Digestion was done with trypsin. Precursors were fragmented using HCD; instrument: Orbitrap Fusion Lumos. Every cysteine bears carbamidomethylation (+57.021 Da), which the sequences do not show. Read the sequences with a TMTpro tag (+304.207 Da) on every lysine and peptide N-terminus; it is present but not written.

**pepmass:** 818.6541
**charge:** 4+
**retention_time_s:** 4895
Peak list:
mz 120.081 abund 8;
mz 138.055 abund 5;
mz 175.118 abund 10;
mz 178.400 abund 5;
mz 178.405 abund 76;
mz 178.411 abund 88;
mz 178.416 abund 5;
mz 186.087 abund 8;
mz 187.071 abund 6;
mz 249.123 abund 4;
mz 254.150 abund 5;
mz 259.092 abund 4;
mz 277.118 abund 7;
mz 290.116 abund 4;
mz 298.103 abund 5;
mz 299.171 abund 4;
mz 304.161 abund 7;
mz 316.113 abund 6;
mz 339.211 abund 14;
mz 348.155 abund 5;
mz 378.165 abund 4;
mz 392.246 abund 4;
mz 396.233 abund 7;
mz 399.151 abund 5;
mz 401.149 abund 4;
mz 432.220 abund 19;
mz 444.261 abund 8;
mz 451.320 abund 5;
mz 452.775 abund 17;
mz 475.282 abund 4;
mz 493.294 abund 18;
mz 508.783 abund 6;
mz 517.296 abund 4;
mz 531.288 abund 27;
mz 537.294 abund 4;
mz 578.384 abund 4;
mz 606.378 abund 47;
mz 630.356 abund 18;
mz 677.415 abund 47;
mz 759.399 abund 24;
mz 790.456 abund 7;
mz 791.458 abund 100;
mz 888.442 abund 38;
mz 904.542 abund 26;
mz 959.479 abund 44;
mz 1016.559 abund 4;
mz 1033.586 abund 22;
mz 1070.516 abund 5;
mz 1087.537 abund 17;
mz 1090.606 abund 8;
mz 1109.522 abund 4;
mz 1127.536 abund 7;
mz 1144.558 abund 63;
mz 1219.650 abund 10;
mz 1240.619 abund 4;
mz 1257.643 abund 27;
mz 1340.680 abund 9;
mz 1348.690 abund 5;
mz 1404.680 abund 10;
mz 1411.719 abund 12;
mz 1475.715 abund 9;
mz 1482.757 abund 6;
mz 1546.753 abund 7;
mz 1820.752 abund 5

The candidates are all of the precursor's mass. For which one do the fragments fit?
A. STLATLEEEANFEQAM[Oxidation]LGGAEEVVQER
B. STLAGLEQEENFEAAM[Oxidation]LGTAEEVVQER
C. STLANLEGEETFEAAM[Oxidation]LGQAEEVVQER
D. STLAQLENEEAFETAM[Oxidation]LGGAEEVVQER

C - STLANLEGEETFEAAM[Oxidation]LGQAEEVVQER.

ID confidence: very strong, 99%
Peak assignments:
791.458  b_5
1144.558  y_10
677.415  b_4
606.378  b_3
959.479  y_8
888.442  y_7
531.288  y_4
1257.643  y_11
904.542  b_6
759.399  y_6
1033.586  b_7
432.220  y_3
630.356  y_5
493.294  b_2
1087.537  y_9
1411.719  y_13-CH4SO
1404.680  y_12
175.118  y_1
1219.650  b_9
1340.680  y_12-CH4SO
1475.715  y_13
186.087  internal AN
120.081  imm. F
1090.606  b_8
304.161  y_2
1127.536  y_10-NH3
1546.753  y_14
277.118  internal FE
187.071  internal EG
1482.757  y_14-CH4SO
316.113  internal EGE
1070.516  y_9-NH3
1348.690  b_10
298.103  internal EGE-H2O
348.155  internal FEA
392.246  b_1
249.123  internal TF
290.116  internal AAM[Oxidation]
475.282  b_2-H2O
1240.619  y_11-NH3
259.092  internal EE
578.384  a_3
378.165  internal ETF
299.171  internal LAN
1016.559  b_7-NH3